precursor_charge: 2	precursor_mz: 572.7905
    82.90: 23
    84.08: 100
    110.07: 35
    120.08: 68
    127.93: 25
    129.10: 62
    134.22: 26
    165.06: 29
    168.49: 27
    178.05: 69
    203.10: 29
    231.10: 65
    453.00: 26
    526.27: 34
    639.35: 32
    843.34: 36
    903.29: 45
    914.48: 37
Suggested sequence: TEFQLAGNHK
ID confidence: 90%
Also possible: none
Molecular formula: C50H77N15O16
Monoisotopic mass: 1143.5673 Da
Explained intensity: 60%
Bond coverage: 3 of 9
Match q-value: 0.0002
Protein match: Glycosyl-hydrolase 97 C-terminal, oligomerisation (SAMN05444388_101742, A0A1M5H8C6)
Position in protein: 153-162
Protein's organism: Flavobacterium johnsoniae
Peak annotations:
ion	m/z
K-NH3 immonium	84.08
H immonium	110.07
F immonium	120.08
y1-H2O	129.10
a2	203.10
b2	231.10
y5	526.27
y6	639.35
y8	914.48

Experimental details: The sample was prepared from Flavobacterium johnsoniae. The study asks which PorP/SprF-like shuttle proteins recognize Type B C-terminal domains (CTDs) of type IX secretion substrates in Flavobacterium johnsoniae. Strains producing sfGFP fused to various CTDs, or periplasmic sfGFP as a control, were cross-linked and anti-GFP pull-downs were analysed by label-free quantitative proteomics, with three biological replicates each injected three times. Sample details: strain: CJ1827 (streptomycin-resistant derivative of ATCC 17061); material: cell lysate; medium: Casitone Yeast Extract (CYE); extract: anti-GFP co-immunoprecipitation after DSSO cross-linking. Digest: trypsin. For these measurements the instrument was Q Exactive Plus. The software merged each recognised isotope cluster into one peak at charge 1.